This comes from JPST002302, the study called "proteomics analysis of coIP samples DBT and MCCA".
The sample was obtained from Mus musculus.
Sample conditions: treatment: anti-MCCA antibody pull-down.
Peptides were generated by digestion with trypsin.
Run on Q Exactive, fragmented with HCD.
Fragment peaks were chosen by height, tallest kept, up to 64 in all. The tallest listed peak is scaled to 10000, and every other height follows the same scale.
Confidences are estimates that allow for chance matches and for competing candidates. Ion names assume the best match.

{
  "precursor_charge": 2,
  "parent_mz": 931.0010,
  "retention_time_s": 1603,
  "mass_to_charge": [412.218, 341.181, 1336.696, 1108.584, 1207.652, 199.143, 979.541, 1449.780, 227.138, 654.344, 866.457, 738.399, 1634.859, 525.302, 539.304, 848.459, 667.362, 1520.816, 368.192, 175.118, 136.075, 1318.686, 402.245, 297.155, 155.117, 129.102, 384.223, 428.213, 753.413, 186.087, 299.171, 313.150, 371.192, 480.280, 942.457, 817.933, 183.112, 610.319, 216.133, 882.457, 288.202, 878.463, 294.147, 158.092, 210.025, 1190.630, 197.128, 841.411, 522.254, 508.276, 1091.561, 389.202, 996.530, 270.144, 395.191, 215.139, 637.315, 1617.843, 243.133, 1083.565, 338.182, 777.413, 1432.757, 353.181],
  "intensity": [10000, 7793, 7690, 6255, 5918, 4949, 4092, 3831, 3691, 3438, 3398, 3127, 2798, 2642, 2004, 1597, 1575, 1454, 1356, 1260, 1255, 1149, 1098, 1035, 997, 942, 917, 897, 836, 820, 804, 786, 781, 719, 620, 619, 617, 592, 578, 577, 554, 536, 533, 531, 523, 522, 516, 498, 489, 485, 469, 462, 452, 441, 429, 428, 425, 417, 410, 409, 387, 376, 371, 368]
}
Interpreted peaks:
  158.092 y1-NH3
  175.118 y1
  186.087 int. NA
  199.143 a2
  215.139 int. LE-CO
  227.138 b2
  243.133 int. LE
  288.202 y2
  299.171 int. NAL
  341.181 b3
  353.181 int. ELQ-H2O
  371.192 int. ELQ
  384.223 a4
  395.191 b4-NH3
  402.245 y3
  412.218 b4
  428.213 int. NALE
  508.276 b5-NH3
  525.302 b5
  539.304 y4
  637.315 b6-NH3
  654.344 b6
  667.362 y5
  738.399 y6
  753.413 b7
  817.933 y14^2
  866.457 y7
  882.457 b8
  979.541 y8
  1091.561 y9-NH3
  1108.584 y9
  1190.630 y10-NH3
  1207.652 y10
  1318.686 y11-H2O
  1336.696 y11
  1432.757 y12-NH3
  1449.780 y12
  1520.816 y13
  1617.843 y14-NH3
  1634.859 y14
Likeliest peptide: (+26)-TVNALEVELQAQHNLR, fair, 80%